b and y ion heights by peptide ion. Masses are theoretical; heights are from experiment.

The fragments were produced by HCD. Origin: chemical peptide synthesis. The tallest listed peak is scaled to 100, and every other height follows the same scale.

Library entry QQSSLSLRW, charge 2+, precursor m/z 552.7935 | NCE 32
205.097	7	y1
257.124	11	b2
337.703	1	y5^2
361.198	15	y2
424.735	1	y7^2
431.188	1	b4
450.749	32	b8^2
474.282	19	y3
488.764	1	y8^2
561.314	100	y4
674.398	38	y5
761.430	35	y6
848.462	95	y7
900.490	1	b8
976.521	5	y8

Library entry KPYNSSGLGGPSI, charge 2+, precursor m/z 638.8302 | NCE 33
132.102	8	y1
219.134	15	y2
226.155	9	b2
316.187	79	y3
373.208	14	y4
389.218	8	b3
424.219	1	b8^2
430.230	9	y5
452.730	4	b9^2
481.241	4	b10^2
503.261	5	b4
529.767	3	b11^2
543.314	2	y6
573.283	5	b12^2
590.293	4	b5
600.335	2	y7
677.325	5	b6
687.367	2	y8
734.347	14	b7
847.431	36	b8
904.452	30	b9
961.474	100	b10
1145.559	11	b12

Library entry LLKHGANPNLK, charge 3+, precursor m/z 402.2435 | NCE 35
147.113	42	y1
227.175	5	b2
236.150	12	y4^2
260.197	15	y2
425.730	100	y8^2
471.293	45	y4
489.778	19	y9^2
546.320	14	y10^2
585.336	6	y5
656.373	8	y6
713.394	42	y7
734.431	8	b7
850.453	23	y8

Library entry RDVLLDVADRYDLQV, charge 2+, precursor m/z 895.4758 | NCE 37
272.135	30	b2
371.204	5	b3
484.288	12	b4
577.320	14	b10^2
597.293	10	y10^2
597.372	10	b5
658.852	6	b11^2
712.399	81	b6
716.365	100	b12^2
772.907	8	b13^2
793.420	34	y6
811.467	13	b7
836.936	12	b14^2
882.504	13	b8
979.484	20	y8
997.531	31	b9
1078.553	47	y9
1193.580	10	y10
1306.664	8	y11
1419.748	9	y12
1518.816	9	y13

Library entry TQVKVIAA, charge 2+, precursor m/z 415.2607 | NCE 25
161.092	56	y2
230.114	79	b2
274.176	4	y3
278.676	1	b5^2
329.182	15	b3
335.218	5	b6^2
364.737	5	y7^2
370.737	12	b7^2
373.245	3	y4
457.277	6	b4
501.340	22	y5
556.345	31	b5
600.408	100	y6
669.429	51	b6
728.466	5	y7
740.466	26	b7

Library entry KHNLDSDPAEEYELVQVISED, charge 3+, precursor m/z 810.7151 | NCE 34
134.045	28	y1
263.087	13	y2
266.161	8	b2
350.119	36	y3
380.204	4	b3
405.691	8	b7^2
454.217	6	b8^2
463.203	10	y4
489.736	11	b9^2
493.288	7	b4
554.257	18	b10^2
608.315	9	b5
618.778	42	b11^2
690.330	4	y6
695.347	7	b6
700.310	26	b12^2
764.831	100	b13^2
810.374	47	b7
821.373	60	b14^2
870.907	37	b15^2
934.937	20	b16^2
978.464	12	b9
984.471	12	b17^2
1107.506	11	b10
1236.549	11	b11

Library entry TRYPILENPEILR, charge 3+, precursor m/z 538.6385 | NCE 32
175.119	14	y1
211.113	2	b3^2
258.156	6	b2
259.640	8	b4^2
288.203	7	y2
314.195	56	y5^2
316.182	4	b5^2
371.216	4	y6^2
372.724	4	b6^2
401.287	20	y3
421.219	30	b3
437.245	3	b7^2
494.267	1	b8^2
518.272	3	b4
530.330	19	y4
597.348	1	y10^2
627.382	100	y5
631.356	82	b5
741.425	31	y6
744.440	41	b6
870.468	18	y7
873.483	30	b7
983.552	5	y8
987.526	16	b8
1213.621	1	b10

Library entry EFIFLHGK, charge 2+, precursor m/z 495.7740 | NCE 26
147.113	6	y1
204.134	18	y2
277.118	26	b2
301.176	6	y5^2
341.193	36	y3
357.719	19	y6^2
390.202	8	b3
431.253	9	y7^2
454.277	37	y4
601.346	100	y5
714.430	57	y6
787.414	2	b6
844.435	2	b7
861.498	2	y7

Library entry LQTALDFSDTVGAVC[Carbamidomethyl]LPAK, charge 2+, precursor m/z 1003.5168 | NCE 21
147.113	7	y1
242.150	16	b2
315.203	97	y3
343.198	12	b3
414.235	16	b4
428.287	22	y4
527.319	15	b5
588.317	56	y5
642.346	27	b6
687.386	29	y6
758.423	14	y7
789.414	26	b7
815.444	100	y8
882.945	24	y17^2
914.513	18	y9
1015.560	19	y10
1092.521	11	b10
1130.587	28	y11
1191.589	25	b11
1217.620	66	y12
1319.648	18	b13
1364.688	43	y13
1418.716	24	b14
1479.715	63	y14
1578.747	8	b15
1592.799	28	y15
1663.836	10	y16
1691.831	8	b16
1764.884	11	y17

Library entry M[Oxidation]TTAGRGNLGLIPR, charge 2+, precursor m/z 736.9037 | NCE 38
175.119	100	y1
249.090	7	b2
272.172	98	y2
350.138	7	b3
385.256	7	y3
478.197	7	b5
526.820	7	y10^2
555.361	18	y5
562.338	16	y11^2
612.862	43	y12^2
634.298	7	b6
663.386	40	y13^2
839.510	48	y8
1088.552	11	b11
1201.636	15	b12

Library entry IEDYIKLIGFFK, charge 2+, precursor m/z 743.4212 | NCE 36
147.113	43	y1
243.134	51	b2
294.181	58	y2
358.161	100	b3
426.771	5	y7^2
441.250	15	y3
498.271	62	y4
521.224	33	b4
564.844	7	y9^2
611.355	48	y5
622.358	11	y10^2
634.308	9	b5
686.879	11	y11^2
724.439	55	y6
762.403	15	b6
852.534	80	y7
875.487	18	b7
965.618	33	y8
988.571	2	b8
1045.593	2	b9
1128.682	14	y9
1192.661	1	b10
1243.708	20	y10
1372.751	7	y11

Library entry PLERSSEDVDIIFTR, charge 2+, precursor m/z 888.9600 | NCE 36
175.119	46	y1
211.144	20	b2
276.167	12	y2
340.187	4	b3
423.235	12	y3
457.714	7	b8^2
496.288	14	b4
536.319	10	y4
564.762	50	b10^2
583.320	4	b5
621.304	4	b11^2
649.403	100	y5
719.370	19	y12^2
764.430	8	y6
783.892	7	y13^2
799.394	13	b7
840.434	3	y14^2
863.499	47	y7
914.421	57	b8
978.525	12	y8
1013.490	4	b9
1107.568	8	y9
1128.517	95	b10
1194.600	10	y10
1241.601	22	b11
1281.632	25	y11
1354.685	9	b12

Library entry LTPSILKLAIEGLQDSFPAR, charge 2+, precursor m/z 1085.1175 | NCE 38
175.119	69	y1
215.139	28	b2
343.209	33	y3
399.224	8	b4
490.277	10	y4
512.308	7	b5
577.309	100	y5
820.395	9	y7
866.571	6	b8
990.500	47	y9
1119.543	26	y10
1232.627	33	y11
1303.664	51	y12
1416.748	32	y13
1544.843	9	y14